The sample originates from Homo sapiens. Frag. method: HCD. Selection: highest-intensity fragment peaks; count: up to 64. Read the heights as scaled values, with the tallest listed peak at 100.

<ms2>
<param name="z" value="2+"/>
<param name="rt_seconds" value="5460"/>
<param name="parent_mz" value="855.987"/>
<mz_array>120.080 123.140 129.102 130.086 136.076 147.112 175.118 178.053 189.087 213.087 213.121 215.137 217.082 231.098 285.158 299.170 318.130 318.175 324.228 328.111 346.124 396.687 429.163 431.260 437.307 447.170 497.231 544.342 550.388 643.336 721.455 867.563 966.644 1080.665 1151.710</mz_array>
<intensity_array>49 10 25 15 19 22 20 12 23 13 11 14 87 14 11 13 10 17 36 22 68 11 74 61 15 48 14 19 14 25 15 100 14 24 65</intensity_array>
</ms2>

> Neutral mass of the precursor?
Computed: 1709.959 Da. Method: (m/z − 1.00728) × 2.

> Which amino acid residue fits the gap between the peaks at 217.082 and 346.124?
Peak-to-peak difference 129.042; matches glutamate (E), residue mass 129.043.

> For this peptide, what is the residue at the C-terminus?
K (lysine).

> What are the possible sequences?
TDETIANVPILILGNK (near certain)

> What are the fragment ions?
y8 867.56, b2 217.08, b4-H2O 429.16, b3 346.12, y11 1151.71, y4 431.26, b4 447.17, internal-PIL 324.23, y1-H2O 129.10, y10 1080.67, a2 189.09, b3-H2O 328.11, y1 147.11, y5 544.34, y3 318.18, y1-NH3 130.09, internal-PILI 437.31, internal-TI 215.14, internal-ET 231.10, y9 966.64, internal-ET-H2O 213.09, internal-IAN 299.17, a3 318.13

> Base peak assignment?
The ion at m/z 867.563 is y8, corresponding to the last 8 residues (PILILGNK), charge 1+.